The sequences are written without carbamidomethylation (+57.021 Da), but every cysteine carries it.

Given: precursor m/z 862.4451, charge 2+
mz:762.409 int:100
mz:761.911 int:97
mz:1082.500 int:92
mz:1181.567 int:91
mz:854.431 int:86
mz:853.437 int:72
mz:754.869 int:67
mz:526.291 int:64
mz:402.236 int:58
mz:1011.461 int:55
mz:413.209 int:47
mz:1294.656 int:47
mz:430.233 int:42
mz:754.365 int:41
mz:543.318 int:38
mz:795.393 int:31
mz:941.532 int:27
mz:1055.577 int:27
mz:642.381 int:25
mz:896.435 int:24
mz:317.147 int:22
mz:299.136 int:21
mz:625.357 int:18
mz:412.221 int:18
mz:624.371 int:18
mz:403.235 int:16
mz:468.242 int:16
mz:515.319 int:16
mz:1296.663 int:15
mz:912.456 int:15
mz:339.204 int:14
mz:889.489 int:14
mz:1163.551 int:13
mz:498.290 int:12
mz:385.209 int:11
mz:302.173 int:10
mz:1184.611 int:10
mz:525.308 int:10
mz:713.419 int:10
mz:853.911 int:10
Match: QSTIIVADTGDFESLK
Posterior probability: 90%
Modified residues: none | Chemical formula: C75H122N18O28 | Monoisotopic mass: 1722.8676 Da | Mass error: +4.7 ppm | Share of listed intensity explained: 60% | Bonds covered: 7 of 15 | Residues whose order the peaks leave open: Q1-T3, G10-K16
Identified fragments:
| m/z | ion |
|---|---|
| 299.136 | b3-H2O |
| 302.173 | int STI |
| 317.147 | b3 |
| 402.236 | a4 |
| 412.221 | b4-H2O |
| 413.209 | b4-NH3 |
| 430.233 | b4 |
| 515.319 | a5 |
| 525.308 | b5-H2O |
| 526.291 | b5-NH3 |
| 543.318 | b5 |
| 624.371 | b6-H2O |
| 625.357 | b6-NH3 |
| 642.381 | b6 |
| 713.419 | b7 |
| 795.393 | y7 |
| 853.437 | precursor-H2O^2 |
| 896.435 | y8 |
| 912.456 | b9-NH3 |
| 1011.461 | y9 |
| 1082.500 | y10 |
| 1163.551 | y11-H2O |
| 1181.567 | y11 |
| 1294.656 | y12 |

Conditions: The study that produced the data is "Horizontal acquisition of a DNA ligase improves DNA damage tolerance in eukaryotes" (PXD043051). The sample was sourced from Adineta vaga. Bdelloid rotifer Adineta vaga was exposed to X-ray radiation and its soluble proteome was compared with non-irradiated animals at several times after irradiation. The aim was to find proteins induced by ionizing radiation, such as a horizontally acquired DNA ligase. Sample details: material: whole animal soluble protein extract. The digest was prepared with trypsin. Mass spectrometer used: timsTOF Pro.